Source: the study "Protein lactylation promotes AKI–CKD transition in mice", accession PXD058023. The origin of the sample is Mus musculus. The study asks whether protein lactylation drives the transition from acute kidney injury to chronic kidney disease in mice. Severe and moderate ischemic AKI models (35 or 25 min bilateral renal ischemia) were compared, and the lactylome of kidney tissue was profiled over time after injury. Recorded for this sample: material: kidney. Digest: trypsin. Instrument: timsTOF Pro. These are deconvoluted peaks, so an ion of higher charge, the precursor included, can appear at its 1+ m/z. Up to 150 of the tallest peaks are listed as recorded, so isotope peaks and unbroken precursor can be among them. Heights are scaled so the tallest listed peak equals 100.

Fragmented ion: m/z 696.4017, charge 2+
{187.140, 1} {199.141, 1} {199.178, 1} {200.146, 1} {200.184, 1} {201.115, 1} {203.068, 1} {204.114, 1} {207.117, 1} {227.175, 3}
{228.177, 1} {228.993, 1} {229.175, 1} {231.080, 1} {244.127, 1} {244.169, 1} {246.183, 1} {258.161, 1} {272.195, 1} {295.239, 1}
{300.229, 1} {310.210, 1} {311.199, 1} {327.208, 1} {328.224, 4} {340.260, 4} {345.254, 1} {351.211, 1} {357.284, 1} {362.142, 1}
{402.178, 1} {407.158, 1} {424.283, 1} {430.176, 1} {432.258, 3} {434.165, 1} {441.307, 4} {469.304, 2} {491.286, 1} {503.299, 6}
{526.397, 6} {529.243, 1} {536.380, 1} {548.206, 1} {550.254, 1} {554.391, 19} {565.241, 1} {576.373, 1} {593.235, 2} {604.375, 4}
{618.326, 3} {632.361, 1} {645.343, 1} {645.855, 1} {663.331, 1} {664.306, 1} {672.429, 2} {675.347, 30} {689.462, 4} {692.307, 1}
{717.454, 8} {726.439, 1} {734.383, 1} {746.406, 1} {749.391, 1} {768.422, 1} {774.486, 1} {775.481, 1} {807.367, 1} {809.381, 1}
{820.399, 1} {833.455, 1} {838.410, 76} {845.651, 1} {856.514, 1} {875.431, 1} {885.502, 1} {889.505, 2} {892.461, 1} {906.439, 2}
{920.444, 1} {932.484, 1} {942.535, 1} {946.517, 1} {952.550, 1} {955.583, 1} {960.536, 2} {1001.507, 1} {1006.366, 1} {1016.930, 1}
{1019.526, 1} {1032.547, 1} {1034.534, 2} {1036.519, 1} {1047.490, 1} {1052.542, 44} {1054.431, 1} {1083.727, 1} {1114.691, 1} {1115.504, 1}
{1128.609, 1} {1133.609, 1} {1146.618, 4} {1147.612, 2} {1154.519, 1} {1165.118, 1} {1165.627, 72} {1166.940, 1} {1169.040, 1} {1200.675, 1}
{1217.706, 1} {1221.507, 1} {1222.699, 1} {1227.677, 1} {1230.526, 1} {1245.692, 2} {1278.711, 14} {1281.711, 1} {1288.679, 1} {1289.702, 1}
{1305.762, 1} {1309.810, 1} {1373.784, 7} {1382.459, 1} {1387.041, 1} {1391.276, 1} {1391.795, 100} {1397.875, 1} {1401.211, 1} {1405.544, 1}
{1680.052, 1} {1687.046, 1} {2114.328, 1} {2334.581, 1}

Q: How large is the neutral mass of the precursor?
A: By the relation M = (m/z − 1.00728) × 2, M is 1390.789 Da.

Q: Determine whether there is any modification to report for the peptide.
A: Yes, the peptide has hydroxyisobutyrylation on K4.

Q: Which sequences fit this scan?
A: LLLK[hydroxyisobutyryl]YGDAWVK
How sure: 90%

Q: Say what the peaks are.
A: 199.178 [a2]; 227.175 [b2]; 228.177 [b2 13C]; 246.183 [y2]; 300.229 [int LK[hydroxyisobutyryl]-28]; 328.224 [int LK[hydroxyisobutyryl]]; 340.260 [b3]; 407.158 [int YGDA]; 430.176 [int GDAW]; 432.258 [y3]; 441.307 [int LLK[hydroxyisobutyryl]]; 491.286 [int LK[hydroxyisobutyryl]Y]; 503.299 [y4]; 526.397 [a4]; 536.380 [b4-18]; 550.254 [int K[hydroxyisobutyryl]YGD]; 554.391 [b4]; 604.375 [int LLK[hydroxyisobutyryl]Y]; 618.326 [y5]; 675.347 [y6]; 689.462 [a5]; 717.454 [b5]; 820.399 [y7-18]; 838.410 [y7]; 889.505 [b7]; 942.535 [b8-18]; 960.536 [b8]; 1034.534 [y8-18]; 1052.542 [y8]; 1128.609 [b9-18]; 1146.618 [b9]; 1147.612 [b9 13C]; 1165.627 [y9]; 1227.677 [b10-18]; 1245.692 [b10]; 1278.711 [y10]; 1391.795 [prec]